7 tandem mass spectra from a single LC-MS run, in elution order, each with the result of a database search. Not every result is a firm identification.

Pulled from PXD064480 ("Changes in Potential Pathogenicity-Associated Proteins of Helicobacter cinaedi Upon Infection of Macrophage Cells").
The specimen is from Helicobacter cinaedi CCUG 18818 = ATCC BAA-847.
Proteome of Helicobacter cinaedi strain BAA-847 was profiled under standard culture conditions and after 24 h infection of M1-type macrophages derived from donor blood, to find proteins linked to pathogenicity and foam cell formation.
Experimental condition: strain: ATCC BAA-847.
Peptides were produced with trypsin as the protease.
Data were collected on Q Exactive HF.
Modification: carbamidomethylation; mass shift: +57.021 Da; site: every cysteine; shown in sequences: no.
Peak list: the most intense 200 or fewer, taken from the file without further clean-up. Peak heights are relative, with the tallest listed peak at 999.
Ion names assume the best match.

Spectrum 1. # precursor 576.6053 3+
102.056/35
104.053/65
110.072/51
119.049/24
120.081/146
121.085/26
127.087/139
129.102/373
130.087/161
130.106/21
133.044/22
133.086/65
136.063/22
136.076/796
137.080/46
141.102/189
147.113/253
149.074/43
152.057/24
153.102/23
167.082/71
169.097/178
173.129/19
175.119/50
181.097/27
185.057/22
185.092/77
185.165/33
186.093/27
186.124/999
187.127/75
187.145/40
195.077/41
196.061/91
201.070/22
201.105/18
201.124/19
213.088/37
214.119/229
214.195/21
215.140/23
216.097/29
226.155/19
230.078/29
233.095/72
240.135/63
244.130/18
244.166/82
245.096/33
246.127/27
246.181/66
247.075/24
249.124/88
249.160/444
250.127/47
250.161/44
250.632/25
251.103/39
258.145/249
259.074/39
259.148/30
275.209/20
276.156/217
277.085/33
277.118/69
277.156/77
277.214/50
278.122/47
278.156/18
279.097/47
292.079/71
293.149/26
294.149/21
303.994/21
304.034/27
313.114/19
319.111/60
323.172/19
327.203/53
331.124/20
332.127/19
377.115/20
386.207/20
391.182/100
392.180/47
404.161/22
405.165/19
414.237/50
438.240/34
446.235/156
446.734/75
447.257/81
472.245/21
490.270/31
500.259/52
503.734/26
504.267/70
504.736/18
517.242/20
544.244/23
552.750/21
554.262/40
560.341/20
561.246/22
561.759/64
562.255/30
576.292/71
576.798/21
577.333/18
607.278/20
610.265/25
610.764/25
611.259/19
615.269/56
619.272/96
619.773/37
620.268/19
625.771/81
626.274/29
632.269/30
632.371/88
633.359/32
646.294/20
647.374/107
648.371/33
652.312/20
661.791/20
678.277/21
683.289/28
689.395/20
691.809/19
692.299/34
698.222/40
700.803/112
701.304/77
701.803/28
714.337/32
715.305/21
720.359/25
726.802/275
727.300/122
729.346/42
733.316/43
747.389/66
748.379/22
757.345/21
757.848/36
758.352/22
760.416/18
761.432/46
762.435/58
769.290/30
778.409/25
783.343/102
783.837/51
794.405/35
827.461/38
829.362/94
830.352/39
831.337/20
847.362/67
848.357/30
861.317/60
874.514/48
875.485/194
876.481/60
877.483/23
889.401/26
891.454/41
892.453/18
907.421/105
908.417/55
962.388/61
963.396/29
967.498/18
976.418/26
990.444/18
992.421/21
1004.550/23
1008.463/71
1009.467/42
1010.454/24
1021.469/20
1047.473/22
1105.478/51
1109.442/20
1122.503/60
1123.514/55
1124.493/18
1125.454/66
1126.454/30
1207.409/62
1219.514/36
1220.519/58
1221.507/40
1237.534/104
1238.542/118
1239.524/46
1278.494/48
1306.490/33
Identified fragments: y1 (147.113), y2 (276.156), y3 (391.182), y4 (504.267), y6 (747.389), y7 (907.421), y8 (1008.463), y9 (1122.503), y9 2+ (561.759), y10 (1237.534), y10 2+ (619.272), y11 2+ (700.803), y12 2+ (757.345), b2 (214.119), b3 (327.203), b4 (490.270), y1-H2O (129.102), y1-NH3 (130.087), y2-H2O (258.145), y7-H2O (889.401), y9-NH3 (1105.478), y9-H2O 2+ (552.750), y10-NH3 (1220.519), y10-H2O 2+ (610.265), y10-NH3 2+ (610.764), a2 (186.124), internal NT (216.097), internal DN (230.078), internal DK (244.130), internal LY-CO (249.160), internal YD-CO (251.103), internal LY (277.156), internal YD (279.097), internal DNT-H2O (313.114), internal DNT (331.124), internal TCD (377.115), internal LYD (392.180), internal CDK (404.161), internal CDKL (517.242), imm. E (102.056), imm. C(cam) (133.044), imm. Y (136.076), y1-H2O M+1 (130.106), imm. Y M+1 (137.080), a2 M+1 (187.127), internal LY-CO M+1 (250.161), y2-H2O M+1 (259.148), y9 2+ M+1 (562.255), y10 2+ M+1 (619.773), y11 2+ M+1 (701.304), y11 2+ M+2 (701.803), y12 2+ M+1 (757.848), y12 2+ M+2 (758.352), y7 M+1 (908.417), y8 M+1 (1009.467), y9 M+1 (1123.514), y10 M+1 (1238.542)
First choice: NVLYDNTCDKLDEK at M+1
Estimated confidence: 99%

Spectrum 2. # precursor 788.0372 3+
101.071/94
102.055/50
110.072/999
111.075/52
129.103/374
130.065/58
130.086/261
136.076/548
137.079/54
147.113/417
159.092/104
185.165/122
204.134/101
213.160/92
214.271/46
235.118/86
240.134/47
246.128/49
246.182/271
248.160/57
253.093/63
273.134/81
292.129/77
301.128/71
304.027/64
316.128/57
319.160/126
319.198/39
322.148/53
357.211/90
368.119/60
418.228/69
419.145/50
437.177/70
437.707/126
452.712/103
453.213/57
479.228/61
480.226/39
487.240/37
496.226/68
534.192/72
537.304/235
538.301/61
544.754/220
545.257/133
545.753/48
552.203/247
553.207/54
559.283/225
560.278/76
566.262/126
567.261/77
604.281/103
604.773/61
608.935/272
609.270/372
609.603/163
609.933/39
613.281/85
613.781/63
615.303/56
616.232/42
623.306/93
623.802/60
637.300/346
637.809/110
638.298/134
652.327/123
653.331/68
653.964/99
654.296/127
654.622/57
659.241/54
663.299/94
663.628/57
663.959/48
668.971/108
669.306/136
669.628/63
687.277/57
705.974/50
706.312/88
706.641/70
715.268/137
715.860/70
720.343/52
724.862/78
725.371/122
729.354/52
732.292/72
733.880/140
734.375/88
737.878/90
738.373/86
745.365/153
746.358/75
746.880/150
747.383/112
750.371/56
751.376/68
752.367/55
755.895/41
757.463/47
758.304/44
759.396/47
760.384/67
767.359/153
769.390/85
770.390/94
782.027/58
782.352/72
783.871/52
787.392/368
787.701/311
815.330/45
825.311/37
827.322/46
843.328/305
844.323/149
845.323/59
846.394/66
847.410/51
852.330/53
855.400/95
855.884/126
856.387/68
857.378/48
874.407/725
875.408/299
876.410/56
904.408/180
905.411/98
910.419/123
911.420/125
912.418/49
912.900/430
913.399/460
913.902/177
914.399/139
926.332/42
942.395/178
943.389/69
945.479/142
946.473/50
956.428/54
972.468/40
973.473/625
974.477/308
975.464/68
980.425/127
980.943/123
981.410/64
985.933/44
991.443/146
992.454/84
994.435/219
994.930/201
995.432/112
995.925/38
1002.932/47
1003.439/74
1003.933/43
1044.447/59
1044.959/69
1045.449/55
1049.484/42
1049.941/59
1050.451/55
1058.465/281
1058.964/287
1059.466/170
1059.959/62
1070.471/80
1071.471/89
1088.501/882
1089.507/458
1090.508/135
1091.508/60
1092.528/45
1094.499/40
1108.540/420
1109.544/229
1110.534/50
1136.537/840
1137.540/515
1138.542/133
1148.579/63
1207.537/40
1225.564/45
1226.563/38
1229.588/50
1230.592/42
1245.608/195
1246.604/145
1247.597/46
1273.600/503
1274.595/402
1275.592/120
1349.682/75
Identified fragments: y1 (147.113), y2 (246.182), y4 (537.304), y5 (652.327), y6 (767.359), y7 (904.408), y7 2+ (452.712), y8 (991.443), y8 2+ (496.226), y9 (1088.501), y9 2+ (544.754), y10 (1225.564), y10 2+ (613.281), b5 (559.283), b6 (745.365), b7 (874.407), b7 2+ (437.707), b8 (973.473), b8 2+ (487.240), b9 (1136.537), b10 (1273.600), b10 2+ (637.300), b12 2+ (729.354), b14 2+ (855.400), b15 2+ (912.900), b16 2+ (994.435), b17 2+ (1058.465), y1-H2O (129.103), y1-NH3 (130.086), y3-NH3 (357.211), y9-NH3 (1071.471), y10-H2O (1207.537), y10-H2O 2+ (604.281), y10-NH3 2+ (604.773), y18-NH3 2+ (1094.499), b7-NH3 (857.378), b12-H2O 2+ (720.343), b14-H2O 2+ (846.394), b16-NH3 2+ (985.933), b17-NH3 2+ (1049.941), a8 (945.479), a9 (1108.540), a10 (1245.608), p-NH3 3+ (782.027), p 3+ (787.701), internal HP (235.118), internal HD (253.093), internal YH-CO (273.134), internal YQ (292.129), internal YH (301.128), internal EW (316.128), internal HPS (322.148), internal HDD (368.119), internal PSHD (437.177), internal PSHDD (552.203), internal PSHDDY (715.268), imm. Q (101.071), imm. E (102.055), imm. H (110.072), imm. Y (136.076), imm. W (159.092), imm. H M+1 (111.075), imm. Y M+1 (137.079), y7 2+ M+1 (453.213), y9 2+ M+1 (545.257), internal PSHDD M+1 (553.207), y10 2+ M+1 (613.781), y5 M+1 (653.331), b7 M+1 (875.408), b7 M+2 (876.410), y7 M+1 (905.411), b15 2+ M+1 (913.399), b15 2+ M+2 (913.902), b15 2+ M+3 (914.399), b8 M+1 (974.477), y8 M+1 (992.454), b16 2+ M+1 (994.930), b16 2+ M+2 (995.432), b16 2+ M+3 (995.925), b17-NH3 2+ M+1 (1050.451), b17 2+ M+1 (1058.964), b17 2+ M+2 (1059.466), b17 2+ M+3 (1059.959), y9 M+1 (1089.507), y9 M+2 (1090.508), y9 M+3 (1091.508), a9 M+1 (1109.544), b9 M+1 (1137.540), b9 M+2 (1138.542), y10 M+1 (1226.563), a10 M+1 (1246.604), a10 M+2 (1247.597), b10 M+1 (1274.595), b10 M+2 (1275.592)
First choice: RATTEWEVYHPSHDDYQVK at M+1
Estimated confidence: 99%

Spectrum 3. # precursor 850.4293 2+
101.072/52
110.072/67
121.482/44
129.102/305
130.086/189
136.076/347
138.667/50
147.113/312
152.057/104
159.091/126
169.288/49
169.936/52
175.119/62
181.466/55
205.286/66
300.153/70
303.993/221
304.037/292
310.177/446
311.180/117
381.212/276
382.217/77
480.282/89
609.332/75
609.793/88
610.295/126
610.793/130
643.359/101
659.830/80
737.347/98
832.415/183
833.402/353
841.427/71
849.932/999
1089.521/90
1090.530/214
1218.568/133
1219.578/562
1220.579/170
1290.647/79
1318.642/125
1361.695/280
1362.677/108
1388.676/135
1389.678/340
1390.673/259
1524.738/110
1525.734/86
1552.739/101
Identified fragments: y1 (147.113), y2 (310.177), y7 (841.427), y12 (1362.677), b11 2+ (609.332), b13 (1389.678), b14 (1552.739), y1-H2O (129.102), y1-NH3 (130.086), a13 (1361.695), p 2+ (849.932), imm. H (110.072), imm. Y (136.076), y2 M+1 (311.180), b13 M+1 (1390.673)
First choice: HKASFSISIM[Oxidation]VGDYK at M+1
Estimated confidence: 50%

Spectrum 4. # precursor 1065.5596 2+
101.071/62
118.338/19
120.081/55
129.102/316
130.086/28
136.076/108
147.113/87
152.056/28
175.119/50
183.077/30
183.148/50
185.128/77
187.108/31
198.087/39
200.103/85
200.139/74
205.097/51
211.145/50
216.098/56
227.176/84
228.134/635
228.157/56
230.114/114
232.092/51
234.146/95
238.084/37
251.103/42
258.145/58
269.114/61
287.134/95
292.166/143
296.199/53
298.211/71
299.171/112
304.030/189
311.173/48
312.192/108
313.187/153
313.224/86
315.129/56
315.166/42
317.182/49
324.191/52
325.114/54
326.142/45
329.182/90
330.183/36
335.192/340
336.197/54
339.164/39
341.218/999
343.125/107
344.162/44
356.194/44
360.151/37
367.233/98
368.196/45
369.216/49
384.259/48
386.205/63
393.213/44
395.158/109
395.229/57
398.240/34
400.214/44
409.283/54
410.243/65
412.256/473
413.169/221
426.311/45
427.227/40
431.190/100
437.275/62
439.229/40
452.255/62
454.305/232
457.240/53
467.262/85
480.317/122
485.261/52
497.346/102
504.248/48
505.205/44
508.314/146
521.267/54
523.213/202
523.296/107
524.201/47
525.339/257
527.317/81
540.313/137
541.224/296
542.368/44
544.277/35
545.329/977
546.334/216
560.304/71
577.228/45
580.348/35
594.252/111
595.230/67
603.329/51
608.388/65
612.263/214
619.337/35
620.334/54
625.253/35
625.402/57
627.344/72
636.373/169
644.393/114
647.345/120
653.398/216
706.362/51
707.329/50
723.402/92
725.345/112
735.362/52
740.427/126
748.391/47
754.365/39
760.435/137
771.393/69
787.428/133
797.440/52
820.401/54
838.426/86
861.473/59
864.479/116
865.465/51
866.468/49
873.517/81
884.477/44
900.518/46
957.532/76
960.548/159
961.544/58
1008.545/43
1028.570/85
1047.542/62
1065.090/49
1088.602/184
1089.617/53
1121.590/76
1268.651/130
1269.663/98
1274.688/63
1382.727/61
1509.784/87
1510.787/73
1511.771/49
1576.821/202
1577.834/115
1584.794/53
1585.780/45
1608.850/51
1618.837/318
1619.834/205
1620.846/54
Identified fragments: y1 (147.113), y2 (234.146), y3 (335.192), y5 (545.329), y6 (644.393), y8 (864.479), y10 (1121.590), y11 (1268.651), y14 (1509.784), y15 (1608.850), b2 (292.166), b3 (393.213), b4 (521.267), b5 (620.334), b7 (748.391), b8 (861.473), b9 (1008.545), b14 (1584.794), y1-H2O (129.102), y1-NH3 (130.086), y3-H2O (317.182), y5-H2O (527.317), b4-NH3 (504.248), b10-H2O 2+ (560.304), internal VGA (228.134), internal PIT (312.192), internal EQG (315.129), internal TQV (329.182), internal VGAI (341.218), internal QVGA (356.194), internal TQVG (386.205), imm. Q (101.071), imm. F (120.081), imm. Y (136.076), internal TQV M+1 (330.183), y3 M+1 (336.197), y5 M+1 (546.334), y11 M+1 (1269.663), y14 M+1 (1510.787)
First choice: YKTQVGAIFEQGYVPITSK at M+1
Estimated confidence: 90%

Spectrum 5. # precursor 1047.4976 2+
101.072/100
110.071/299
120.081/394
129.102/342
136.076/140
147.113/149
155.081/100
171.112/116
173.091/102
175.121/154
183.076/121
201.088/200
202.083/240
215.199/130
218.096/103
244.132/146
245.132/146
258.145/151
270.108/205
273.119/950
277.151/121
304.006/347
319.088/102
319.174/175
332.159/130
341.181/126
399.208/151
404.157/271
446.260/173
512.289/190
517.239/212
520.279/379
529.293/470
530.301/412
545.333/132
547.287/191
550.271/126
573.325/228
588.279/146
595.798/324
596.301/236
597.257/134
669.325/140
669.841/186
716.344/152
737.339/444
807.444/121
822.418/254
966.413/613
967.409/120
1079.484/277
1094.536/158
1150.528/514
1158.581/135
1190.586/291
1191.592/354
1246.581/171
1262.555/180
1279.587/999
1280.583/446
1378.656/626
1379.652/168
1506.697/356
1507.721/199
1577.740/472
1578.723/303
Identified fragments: y1 (175.121), y3 (319.174), y7 (737.339), y9 (966.413), y10 (1079.484), y11 (1150.528), y12 (1279.587), y13 (1378.656), y14 (1506.697), y15 (1577.740), b2 (202.083), b3 (273.119), b4 (404.157), b5 (517.239), b6 (588.279), b7 (716.344), y12-NH3 (1262.555), internal EA-CO (173.091), internal EA-H2O (183.076), internal EA (201.088), internal ML (245.132), imm. Q (101.072), y9 M+1 (967.409), y12 M+1 (1280.583), y13 M+1 (1379.652)
First choice: SNAMLAQVEALNN[Deamidated]STTESGR
Estimated confidence: 85%
Lower-ranked matches: SNAMLAQVEALN[Deamidated]NSTTESGR, probability 15%
The doubt is over which residue is modified.

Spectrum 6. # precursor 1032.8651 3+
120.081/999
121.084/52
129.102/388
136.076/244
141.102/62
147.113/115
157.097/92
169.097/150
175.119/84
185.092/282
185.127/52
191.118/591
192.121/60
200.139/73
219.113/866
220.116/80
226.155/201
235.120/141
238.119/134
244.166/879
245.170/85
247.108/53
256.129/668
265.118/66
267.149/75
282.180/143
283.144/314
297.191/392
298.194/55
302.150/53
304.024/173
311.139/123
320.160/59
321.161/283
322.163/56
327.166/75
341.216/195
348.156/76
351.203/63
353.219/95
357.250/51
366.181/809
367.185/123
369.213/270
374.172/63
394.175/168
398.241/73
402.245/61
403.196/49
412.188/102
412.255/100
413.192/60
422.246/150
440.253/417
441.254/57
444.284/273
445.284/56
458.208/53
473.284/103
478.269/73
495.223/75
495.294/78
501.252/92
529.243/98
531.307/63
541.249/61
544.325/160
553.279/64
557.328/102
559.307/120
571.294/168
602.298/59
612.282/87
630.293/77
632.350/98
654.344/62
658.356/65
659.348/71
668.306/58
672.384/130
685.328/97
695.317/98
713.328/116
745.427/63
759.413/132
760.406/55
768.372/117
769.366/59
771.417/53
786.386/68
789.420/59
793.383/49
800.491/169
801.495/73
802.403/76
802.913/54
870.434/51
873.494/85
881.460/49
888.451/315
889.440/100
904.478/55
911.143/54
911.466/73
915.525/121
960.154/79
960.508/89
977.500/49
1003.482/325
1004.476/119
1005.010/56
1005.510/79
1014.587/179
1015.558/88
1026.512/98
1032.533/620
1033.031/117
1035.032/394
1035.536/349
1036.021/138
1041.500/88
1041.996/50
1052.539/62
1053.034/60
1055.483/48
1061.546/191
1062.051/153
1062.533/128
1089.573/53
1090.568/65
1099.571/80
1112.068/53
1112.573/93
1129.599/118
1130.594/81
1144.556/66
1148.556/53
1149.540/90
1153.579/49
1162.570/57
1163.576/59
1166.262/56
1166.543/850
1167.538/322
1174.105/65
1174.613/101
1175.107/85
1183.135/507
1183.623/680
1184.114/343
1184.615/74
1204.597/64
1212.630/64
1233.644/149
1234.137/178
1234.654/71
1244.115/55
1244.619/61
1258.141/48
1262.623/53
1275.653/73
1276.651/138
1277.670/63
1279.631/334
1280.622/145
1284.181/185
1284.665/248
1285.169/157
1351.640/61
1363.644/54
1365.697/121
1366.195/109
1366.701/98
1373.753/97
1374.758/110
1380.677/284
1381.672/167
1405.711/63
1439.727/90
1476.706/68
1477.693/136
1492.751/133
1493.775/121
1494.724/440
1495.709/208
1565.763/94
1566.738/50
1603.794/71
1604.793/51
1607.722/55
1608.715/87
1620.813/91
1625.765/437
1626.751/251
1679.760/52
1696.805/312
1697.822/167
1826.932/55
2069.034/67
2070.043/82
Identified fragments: y1 (147.113), y2 (244.166), y3 (357.250), y4 (444.284), y5 (559.307), y6 (672.384), y7 (800.491), y8 (915.525), y9 (1014.587), y10 (1129.599), y12 (1405.711), y13 (1492.751), y14 (1620.813), y18 (2069.034), y18 2+ (1035.032), y21 2+ (1183.135), y22 2+ (1233.644), y23 2+ (1284.181), y24 2+ (1365.697), b2 (219.113), b3 (366.181), b4 (529.243), b5 (630.293), b14 2+ (802.403), b18 2+ (1041.500), b20 2+ (1148.556), y1-H2O (129.102), y2-H2O (226.155), y10-NH3 (1112.573), y14-NH3 (1603.794), y17-H2O 2+ (977.500), y19-NH3 2+ (1090.568), y21-H2O 2+ (1174.105), y23-NH3 2+ (1275.653), b5-H2O (612.282), b6-H2O (713.328), a2 (191.118), a4 (501.252), a5 (602.298), p-H2O 3+ (1026.512), p 3+ (1032.533), internal PAK (297.191), internal FYT-H2O (394.175), internal TPAK (398.241), internal FYT (412.188), internal FFY (458.208), internal PAKPH (531.307), internal PAKPHT (632.350), imm. F (120.081), imm. Y (136.076), imm. F M+1 (121.084), a2 M+1 (192.121), b2 M+1 (220.116), y2 M+1 (245.170), internal PAK M+1 (298.194), b3 M+1 (367.185), internal FYT M+1 (413.192), y4 M+1 (445.284), y7 M+1 (801.495), y18 2+ M+1 (1035.536), b18 2+ M+1 (1041.996), y10 M+1 (1130.594), y21-H2O 2+ M+1 (1174.613), y21-H2O 2+ M+2 (1175.107), y22 2+ M+1 (1234.137), y24 2+ M+1 (1366.195), y24 2+ M+2 (1366.701), y14-NH3 M+1 (1604.793), y18 M+1 (2070.043)
First choice: AFFYTTPAKPHTLQSEFDVDKLDSLPK at M+1
Estimated confidence: 99%

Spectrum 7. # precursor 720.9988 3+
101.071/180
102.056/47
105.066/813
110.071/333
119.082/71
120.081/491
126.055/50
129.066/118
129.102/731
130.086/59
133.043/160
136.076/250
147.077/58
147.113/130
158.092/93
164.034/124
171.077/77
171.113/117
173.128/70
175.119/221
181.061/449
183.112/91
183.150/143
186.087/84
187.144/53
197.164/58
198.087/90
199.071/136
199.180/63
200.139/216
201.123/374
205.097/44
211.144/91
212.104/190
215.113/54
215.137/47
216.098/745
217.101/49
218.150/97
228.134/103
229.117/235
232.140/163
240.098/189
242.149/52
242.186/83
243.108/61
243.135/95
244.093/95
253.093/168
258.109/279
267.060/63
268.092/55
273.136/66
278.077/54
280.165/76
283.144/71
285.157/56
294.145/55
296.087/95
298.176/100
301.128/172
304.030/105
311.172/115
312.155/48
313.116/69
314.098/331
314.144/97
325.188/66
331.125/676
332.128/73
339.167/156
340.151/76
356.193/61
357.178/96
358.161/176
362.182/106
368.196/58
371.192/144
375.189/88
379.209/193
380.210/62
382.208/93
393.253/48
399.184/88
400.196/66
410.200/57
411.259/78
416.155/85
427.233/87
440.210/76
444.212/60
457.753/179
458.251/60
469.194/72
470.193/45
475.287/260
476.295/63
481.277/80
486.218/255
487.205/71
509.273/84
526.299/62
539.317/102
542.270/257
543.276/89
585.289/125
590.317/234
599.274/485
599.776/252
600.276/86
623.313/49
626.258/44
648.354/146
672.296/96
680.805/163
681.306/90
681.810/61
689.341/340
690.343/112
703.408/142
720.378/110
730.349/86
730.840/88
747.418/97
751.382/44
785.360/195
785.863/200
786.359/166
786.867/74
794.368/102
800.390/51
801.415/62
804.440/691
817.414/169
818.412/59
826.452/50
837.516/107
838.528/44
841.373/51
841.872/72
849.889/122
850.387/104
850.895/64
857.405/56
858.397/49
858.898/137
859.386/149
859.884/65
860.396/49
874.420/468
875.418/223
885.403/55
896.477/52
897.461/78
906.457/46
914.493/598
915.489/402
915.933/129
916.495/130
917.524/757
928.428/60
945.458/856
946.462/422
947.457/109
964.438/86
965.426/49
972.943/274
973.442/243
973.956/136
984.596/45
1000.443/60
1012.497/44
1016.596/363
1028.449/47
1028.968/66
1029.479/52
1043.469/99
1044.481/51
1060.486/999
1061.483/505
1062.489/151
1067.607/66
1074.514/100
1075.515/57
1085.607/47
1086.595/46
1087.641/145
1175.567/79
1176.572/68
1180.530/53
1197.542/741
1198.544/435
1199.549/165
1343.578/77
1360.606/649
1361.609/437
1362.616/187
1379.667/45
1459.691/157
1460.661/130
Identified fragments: y1 (175.119), y2 (232.140), y3 (379.209), y4 (542.270), y5 (689.341), y7 (874.420), y8 (945.458), y9 (1060.486), y10 (1197.542), y10 2+ (599.274), y11 (1360.606), y11 2+ (680.805), y12 (1459.691), y12 2+ (730.349), y13 2+ (794.368), y14 2+ (858.898), y16 2+ (972.943), b2 (216.098), b3 (331.125), b4 (444.212), b12 (1343.578), b12 2+ (672.296), y1-NH3 (158.092), y2-NH3 (215.113), y3-NH3 (362.182), y8-NH3 (928.428), y9-NH3 (1043.469), y10-NH3 (1180.530), y13-H2O 2+ (785.360), y14-H2O 2+ (849.889), y16-NH3 2+ (964.438), b2-H2O (198.087), b2-NH3 (199.071), b3-H2O (313.116), b3-NH3 (314.098), internal AG (129.066), internal GQ (186.087), internal QV-CO (200.139), internal DL-CO (201.123), internal FG (205.097), internal LE-CO (215.137), internal QV (228.134), internal DL (229.117), internal EQ-H2O (240.098), internal LE (243.135), internal QD (244.093), internal HD (253.093), internal EQ (258.109), internal YH-CO (273.136), internal YH (301.128), internal DLE-H2O (340.151), internal QDL (357.178), internal DLE (358.161), internal LEQ (371.192), internal VYH (400.196), internal YHD (416.155), internal QDLE (486.218), imm. Q (101.071), imm. E (102.056), imm. H (110.071), imm. F (120.081), imm. Y (136.076), b2 M+1 (217.101), b3 M+1 (332.128), y3 M+1 (380.210), y4 M+1 (543.276), y10 2+ M+1 (599.776), y10 2+ M+2 (600.276), y11 2+ M+1 (681.306), y11 2+ M+2 (681.810), y5 M+1 (690.343), y13-H2O 2+ M+1 (785.863), y13-H2O 2+ M+2 (786.359), y13-H2O 2+ M+3 (786.867), y14-H2O 2+ M+1 (850.387), y14-H2O 2+ M+2 (850.895), y7 M+1 (875.418), y8 M+1 (946.462), y8 M+2 (947.457), y16 2+ M+1 (973.442), y9-NH3 M+1 (1044.481), y9 M+1 (1061.483), y9 M+2 (1062.489), y10 M+1 (1198.544), y10 M+2 (1199.549), y11 M+1 (1361.609), y11 M+2 (1362.616)
First choice: SQDLEQVYHDAGQFYFGR at M+1
Estimated confidence: 99%